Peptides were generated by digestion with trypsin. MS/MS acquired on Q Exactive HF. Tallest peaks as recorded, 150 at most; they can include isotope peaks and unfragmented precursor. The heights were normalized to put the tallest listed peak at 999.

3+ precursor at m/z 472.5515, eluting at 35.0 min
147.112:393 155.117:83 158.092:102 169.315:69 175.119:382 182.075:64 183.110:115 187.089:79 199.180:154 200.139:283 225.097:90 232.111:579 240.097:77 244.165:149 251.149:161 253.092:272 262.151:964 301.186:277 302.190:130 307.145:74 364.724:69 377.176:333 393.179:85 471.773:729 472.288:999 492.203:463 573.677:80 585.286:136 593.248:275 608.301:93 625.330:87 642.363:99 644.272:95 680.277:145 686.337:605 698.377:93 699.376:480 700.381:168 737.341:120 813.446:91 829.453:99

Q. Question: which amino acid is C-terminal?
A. Arginine, written R.

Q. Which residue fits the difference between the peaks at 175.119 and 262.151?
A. Difference 87.032, in line with serine (S) (residue mass 87.032).

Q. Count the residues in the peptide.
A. It contains 12 residues.

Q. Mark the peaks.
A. 158.092: y1-NH3 | 175.119: y1 | 199.180: a2 | 262.151: y2 | 377.176: y3 | 492.203: y4 | 593.248: y5 | 608.301: b5 | 680.277: y6

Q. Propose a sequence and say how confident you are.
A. LLHDEQSTDDSR
Reliability: 0.99

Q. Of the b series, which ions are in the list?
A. b5.